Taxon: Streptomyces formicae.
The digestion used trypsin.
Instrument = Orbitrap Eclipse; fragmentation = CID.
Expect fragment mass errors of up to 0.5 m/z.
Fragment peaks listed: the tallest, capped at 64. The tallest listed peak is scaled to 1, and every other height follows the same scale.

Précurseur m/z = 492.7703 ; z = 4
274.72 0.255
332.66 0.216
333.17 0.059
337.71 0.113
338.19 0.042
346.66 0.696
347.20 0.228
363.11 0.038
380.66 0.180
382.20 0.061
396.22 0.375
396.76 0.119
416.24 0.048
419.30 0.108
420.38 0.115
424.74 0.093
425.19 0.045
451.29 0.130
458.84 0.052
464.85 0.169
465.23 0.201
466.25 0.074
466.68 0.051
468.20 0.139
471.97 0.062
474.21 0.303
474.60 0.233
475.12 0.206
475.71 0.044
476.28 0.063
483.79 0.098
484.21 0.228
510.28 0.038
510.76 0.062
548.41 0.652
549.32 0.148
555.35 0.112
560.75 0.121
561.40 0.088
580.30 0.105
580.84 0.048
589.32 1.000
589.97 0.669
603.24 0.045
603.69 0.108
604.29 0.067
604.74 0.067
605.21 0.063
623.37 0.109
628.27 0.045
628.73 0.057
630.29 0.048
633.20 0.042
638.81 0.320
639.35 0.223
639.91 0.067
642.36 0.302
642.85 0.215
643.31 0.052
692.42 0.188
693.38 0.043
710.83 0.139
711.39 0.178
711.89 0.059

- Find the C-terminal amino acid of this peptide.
  Lysine, i.e. K.

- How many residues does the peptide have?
  12 residues in total.

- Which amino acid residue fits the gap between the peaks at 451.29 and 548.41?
  Gap of 97.12 observed, consistent with residue mass 97.05 for proline (P).

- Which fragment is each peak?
  y1 = 451.29, y2 = 548.41, y6 2+ = 510.28, y8 2+ = 589.32, y9 2+ = 638.81, b1 = 468.20, b2 = 555.35, b3 = 692.42, b3 2+ = 346.66, b4 2+ = 396.22, b9 2+ = 642.36, b10 2+ = 710.83, b10 3+ = 474.21, b5 2+ or y4 2+ = 424.74, b8 2+ or y7 2+ = 560.75, y2 13C = 549.32, b3 13C = 693.38

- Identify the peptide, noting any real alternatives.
  [+304.2071]-YSHVGTGNYHPK[+304.2071] (99%)

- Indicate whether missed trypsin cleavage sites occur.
  No missed sites.

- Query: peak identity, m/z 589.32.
  That peak, m/z 589.32, is y8 2+: the last 8 residues (GTGNYHPK), charge 2+.

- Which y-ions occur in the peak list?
  y1, y2, y6, y8 and y9.

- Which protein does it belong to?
  Polyphosphate kinase (ppk, A0A291QBH5), residues 543 to 554.